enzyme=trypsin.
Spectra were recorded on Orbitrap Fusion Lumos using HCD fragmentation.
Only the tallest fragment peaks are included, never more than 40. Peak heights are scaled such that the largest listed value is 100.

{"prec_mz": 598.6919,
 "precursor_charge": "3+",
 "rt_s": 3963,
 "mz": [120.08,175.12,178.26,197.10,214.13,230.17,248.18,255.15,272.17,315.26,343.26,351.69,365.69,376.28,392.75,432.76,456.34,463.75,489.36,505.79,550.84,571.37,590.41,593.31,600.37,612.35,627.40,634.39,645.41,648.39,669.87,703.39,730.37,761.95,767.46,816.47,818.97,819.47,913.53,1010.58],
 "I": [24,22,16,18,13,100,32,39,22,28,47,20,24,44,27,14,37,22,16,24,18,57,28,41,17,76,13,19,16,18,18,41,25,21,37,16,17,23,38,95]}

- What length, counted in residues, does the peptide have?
  Peptide length = 11 residues.

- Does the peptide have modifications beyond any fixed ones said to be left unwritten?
  Yes; a TMT 6/10/11-plex tag on the N-terminus and a TMT 6/10/11-plex tag on K11.

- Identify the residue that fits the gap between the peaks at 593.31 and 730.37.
  Spacing 137.06 -> histidine (H), residue mass 137.06.

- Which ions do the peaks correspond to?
  120.08 = immonium F, 230.17 = tag ion, 365.69 = b4 2+, 376.28 = y1, 463.75 = b6-H2O 2+, 489.36 = y2, 590.41 = y3, 593.31 = b3, 730.37 = b4

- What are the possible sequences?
  (tmt)-EFSHITFLTIK(tmt) (very high, 98%)

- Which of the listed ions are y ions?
  y1, y2 and y3.

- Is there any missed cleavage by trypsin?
  None were missed.

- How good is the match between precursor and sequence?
  The error is +2.5 ppm relative to the theoretical m/z of 598.6904.

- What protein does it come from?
  Carboxypeptidase (Ctsa, A0A8C2MCT4), residues 456 to 466; it is shared, with other genes numbering 1.